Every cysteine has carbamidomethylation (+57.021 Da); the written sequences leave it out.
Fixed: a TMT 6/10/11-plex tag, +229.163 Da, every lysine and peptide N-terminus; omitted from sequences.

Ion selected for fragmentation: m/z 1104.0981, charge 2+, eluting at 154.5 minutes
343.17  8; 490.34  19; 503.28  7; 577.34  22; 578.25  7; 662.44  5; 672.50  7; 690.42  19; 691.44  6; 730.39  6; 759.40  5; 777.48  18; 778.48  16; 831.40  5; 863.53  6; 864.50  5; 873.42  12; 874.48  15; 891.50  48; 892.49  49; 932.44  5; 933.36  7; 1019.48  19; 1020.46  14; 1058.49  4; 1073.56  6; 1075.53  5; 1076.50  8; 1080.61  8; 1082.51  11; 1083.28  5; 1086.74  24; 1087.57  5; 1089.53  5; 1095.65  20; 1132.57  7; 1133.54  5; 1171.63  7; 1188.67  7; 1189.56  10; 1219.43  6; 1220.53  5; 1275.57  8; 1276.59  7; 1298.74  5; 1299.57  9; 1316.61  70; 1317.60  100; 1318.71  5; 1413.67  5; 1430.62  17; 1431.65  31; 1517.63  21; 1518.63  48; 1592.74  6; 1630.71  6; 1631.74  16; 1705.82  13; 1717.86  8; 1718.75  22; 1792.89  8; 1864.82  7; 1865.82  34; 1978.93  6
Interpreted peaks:
b(1) 343.17
b(2) 490.34
y(5) 503.28
b(3) 577.34
b(3) isotope 578.25
a(4) 662.44
b(4)-H2O 672.50
b(4) 690.42
b(4) isotope 691.44
y(7) 730.39
b(5) 777.48
y(8) 831.40
a(6) 863.53
b(6)-H2O 873.42
b(6)-NH3 874.48
b(6) 891.50
y(9) 932.44
y(10) 1019.48
y(10) isotope 1020.46
b(8)-NH3 1058.49
b(8) 1075.53
y(11) 1132.57
y(11) isotope 1133.54
b(9)-NH3 1171.63
b(9) 1188.67
b(10) 1275.57
b(10) isotope 1276.59
y(13)-H2O 1298.74
y(13)-NH3 1299.57
y(13) 1316.61
y(14)-NH3 1413.67
y(14) 1430.62
y(15) 1517.63
y(16) 1630.71
y(17) 1717.86
y(18) 1864.82
Peptide matches:
- LFSLSNPSLSTTNLSGPSR 99%
PTMs: only the fixed ones | Chemical formula: C93[13C]4H160N25[15N]O32 | Matched intensity: 48% | Cleavages seen: 12 of 18 | Protein match: CREB-regulated transcription coactivator 3 (CRTC3, Q6UUV7) | Neutral mass: 2206.182 Da | Residues the ladder does not order: P7-S8, N13-L14, S15-R19

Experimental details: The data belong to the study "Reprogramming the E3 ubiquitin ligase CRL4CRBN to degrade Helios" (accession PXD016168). Organism of origin: Homo sapiens. Recorded for this sample: run type: fraction series; strain: Jurkat; material: cells; health: T-cell acute lymphoblastic leukemia cell line; time: 4 hours; tmt channels: vehicle (DMSO) x3, ALV1 1 µM, ALV2 1 µM; fraction: 6. The sample was digested using trypsin. The instrument in this experiment was Orbitrap Fusion Lumos; ions were fragmented by CID. Fragments were measured at unit resolution, so match them within 0.5 m/z.